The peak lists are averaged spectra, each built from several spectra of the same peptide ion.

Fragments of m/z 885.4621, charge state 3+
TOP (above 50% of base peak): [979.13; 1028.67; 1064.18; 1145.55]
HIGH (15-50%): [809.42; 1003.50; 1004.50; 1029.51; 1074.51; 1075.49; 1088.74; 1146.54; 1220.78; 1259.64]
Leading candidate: TITVLAVANGDM(+15.99)GHLAAGHYSLGTIR (90%)
Formula: C115H188N34O36S
Calculated monoisotopic mass: 2653.3646 Da
Explained intensity: 90%
Residues whose order the peaks leave open: T1-I2, T3-L5, A8-G13, H14-L15, G18-H19, Y20-R26
What each peak is:
- 979.13: y(19)^2
- 1064.18: y(21)^2
- 1028.67: y(20)^2
- 1145.55: y(11)
- 1074.51: y(10)
- 1003.50: y(9)
- 1146.54: y(11) M+1
- 1220.78: y(24)^2
- 1075.49: y(10) M+1
- 809.42: y(7)
- 1259.64: b(13)
- 1004.50: y(9) M+1

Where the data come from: Organism of origin: Zea mays. Fragmentation: HCD. Fragments were measured at unit resolution, so match them within 0.5 m/z.